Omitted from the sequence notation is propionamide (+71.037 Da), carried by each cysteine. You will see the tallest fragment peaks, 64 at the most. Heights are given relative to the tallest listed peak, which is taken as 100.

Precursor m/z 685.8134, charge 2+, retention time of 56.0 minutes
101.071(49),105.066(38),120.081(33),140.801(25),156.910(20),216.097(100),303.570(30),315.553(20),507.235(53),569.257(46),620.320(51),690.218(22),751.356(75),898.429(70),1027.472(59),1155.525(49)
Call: SQQEFMLMNSR [99%]
Modified residues: none | Calculated monoisotopic mass: 1369.6119 Da | Precursor error: +0.3 ppm | Explained intensity: 73% | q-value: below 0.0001 | Protein: Plasminogen receptor with a C-terminal lysine (PLGRKT, F6Q722) | Precursor neutral mass: 1369.612 Da
Annotated peaks:
101.071: imm. Q
120.081: imm. F
216.097: b2
507.235: y4
620.320: y5
751.356: y6
898.429: y7
1027.472: y8
1155.525: y9

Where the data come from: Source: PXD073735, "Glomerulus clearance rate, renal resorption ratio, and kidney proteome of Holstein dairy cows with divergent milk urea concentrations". Organism of origin: Bos taurus. Sample details: strain: German Holstein; material: kidney cortex and medulla; medium: total mixed ration, 15% crude protein. The protease used was trypsin. Spectra were acquired on Q Exactive HF.